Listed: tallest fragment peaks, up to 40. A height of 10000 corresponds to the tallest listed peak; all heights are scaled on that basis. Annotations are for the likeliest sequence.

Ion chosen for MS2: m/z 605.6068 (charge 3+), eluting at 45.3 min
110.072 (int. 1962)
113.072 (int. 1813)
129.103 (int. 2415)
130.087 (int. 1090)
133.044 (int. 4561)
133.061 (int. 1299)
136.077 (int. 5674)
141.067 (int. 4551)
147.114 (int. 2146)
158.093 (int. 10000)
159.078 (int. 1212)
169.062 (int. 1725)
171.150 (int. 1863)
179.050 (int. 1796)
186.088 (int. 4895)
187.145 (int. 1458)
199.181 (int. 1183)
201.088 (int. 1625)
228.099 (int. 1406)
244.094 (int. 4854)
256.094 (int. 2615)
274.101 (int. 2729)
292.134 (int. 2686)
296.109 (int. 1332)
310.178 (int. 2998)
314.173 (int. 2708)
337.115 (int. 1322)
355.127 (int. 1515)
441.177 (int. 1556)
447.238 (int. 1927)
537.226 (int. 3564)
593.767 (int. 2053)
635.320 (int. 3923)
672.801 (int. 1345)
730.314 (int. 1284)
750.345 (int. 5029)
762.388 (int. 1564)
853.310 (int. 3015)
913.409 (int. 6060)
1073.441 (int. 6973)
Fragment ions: {"y1": 147.114, "y2": 310.178, "y3": 447.238, "y5": 635.320, "y6": 750.345, "y7": 913.409, "y8": 1073.441, "y8²⁺": 537.226, "y9²⁺": 593.767, "y11²⁺": 672.801, "y12²⁺": 730.314, "y1-H2O": 129.103, "y1-NH3": 130.087, "internal GT-H2O": 141.067, "internal NA-CO": 158.093, "internal GT": 159.078, "internal NA": 186.088, "internal ADG": 244.094, "internal DSTH": 441.177, "imm H": 110.072, "imm C(cam)": 133.044, "imm Y": 136.077}
Plausible peptides:
1. [Acetyl]-KNADGTIC[Carbamidomethyl]YDSTHYK [fairly confident]
Elemental formula: C77H115N21O28S | Share of listed intensity explained: 70% | Backbone bonds with an ion: 10 of 14 | Protein: Aldo-keto reductase family 1 member A1 (AKR1A1, P14550) | Residues: 127-141 | Observed mass: 1813.799 Da | Stretches of unproven order: K1-A3, G5-T6, S11-T12

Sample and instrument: Sample origin: Homo sapiens. Conditions of this sample: method: Q Exactive, LC-MS/MS. These are HCD spectra.